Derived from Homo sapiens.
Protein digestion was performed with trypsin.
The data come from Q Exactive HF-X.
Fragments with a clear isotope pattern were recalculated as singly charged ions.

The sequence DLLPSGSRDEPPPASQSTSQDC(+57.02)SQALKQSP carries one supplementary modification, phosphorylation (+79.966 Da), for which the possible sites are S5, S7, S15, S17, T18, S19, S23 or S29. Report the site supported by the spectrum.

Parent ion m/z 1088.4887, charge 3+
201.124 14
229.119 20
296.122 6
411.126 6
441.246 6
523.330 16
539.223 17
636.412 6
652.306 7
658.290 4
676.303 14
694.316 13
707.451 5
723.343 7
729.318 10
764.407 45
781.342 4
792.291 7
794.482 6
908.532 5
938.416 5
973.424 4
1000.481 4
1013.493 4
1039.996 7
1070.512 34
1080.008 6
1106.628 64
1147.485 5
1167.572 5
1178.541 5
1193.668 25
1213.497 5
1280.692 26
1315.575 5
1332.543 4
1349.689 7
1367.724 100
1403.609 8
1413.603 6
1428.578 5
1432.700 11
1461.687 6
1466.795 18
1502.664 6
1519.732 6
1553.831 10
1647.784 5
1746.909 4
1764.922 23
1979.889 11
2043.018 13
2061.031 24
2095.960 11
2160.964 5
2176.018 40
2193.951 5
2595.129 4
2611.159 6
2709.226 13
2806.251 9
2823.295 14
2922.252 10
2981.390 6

Checked against y(4)+ at 539.223, y(5)+ at 652.306 and y(6)+ at 723.343: S29 fits, no fit for S23. Checked against y(4)+ at 539.223, y(5)+ at 652.306 and y(6)+ at 723.343: S29 fits, no fit for S19. Placement on S29 fits y(4)+ at 539.223, y(5)+ at 652.306 and y(6)+ at 723.343; placement on T18 does not. The site turns out to be S29: DLLPSGSRDEPPPASQSTSQDC(+57.02)SQALKQS(+79.97)P.

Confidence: 99%
Annotated peaks: 201.124 = a(2)+, 229.119 = b(2)+, 411.126 = y(3)+, 441.246 = y(4)-H3PO4+, 539.223 = y(4)+, 652.306 = y(5)+, 723.343 = y(6)+, 1000.481 = y(9)-H3PO4+, 1070.512 = b(10)+, 1167.572 = b(11)+, 1213.497 = y(10)+, 1428.578 = y(12)+, 1432.700 = b(14)+, 1519.732 = b(15)+, 1647.784 = b(16)+, 2095.960 = y(20)-H3PO4+, 2193.951 = y(20)+, 2595.129 = b(25)-NH3+, 2922.252 = y(27)+, 2981.390 = b(28)+